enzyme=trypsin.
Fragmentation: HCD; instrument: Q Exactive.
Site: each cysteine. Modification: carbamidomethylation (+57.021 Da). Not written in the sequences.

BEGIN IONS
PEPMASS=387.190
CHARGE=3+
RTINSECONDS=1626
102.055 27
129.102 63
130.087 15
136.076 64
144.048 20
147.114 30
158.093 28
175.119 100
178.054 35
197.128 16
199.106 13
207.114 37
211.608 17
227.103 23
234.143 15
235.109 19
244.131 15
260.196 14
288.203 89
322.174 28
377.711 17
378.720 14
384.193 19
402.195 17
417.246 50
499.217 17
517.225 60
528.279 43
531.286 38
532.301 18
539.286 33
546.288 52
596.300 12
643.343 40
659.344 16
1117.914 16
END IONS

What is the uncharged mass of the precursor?
In daltons, 1158.548, from (m/z − 1.00728) × 3.

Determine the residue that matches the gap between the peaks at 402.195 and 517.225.
The gap comes to 115.030. The residue that fits is aspartate (D), residue mass 115.027.

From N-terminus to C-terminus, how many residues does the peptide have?
Length: 10 residues.

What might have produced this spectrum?
KDSADPEEIR (firm, 99%)

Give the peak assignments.
imm. E (102.055), y1-NH3 (158.093), y1 (175.119), b2-NH3 (227.103), b2 (244.131), y2 (288.203), y5++ (322.174), b4 (402.195), y3 (417.246), b5-H2O (499.217), b5 (517.225), y4-H2O (528.279), y4 (546.288), y5 (643.343)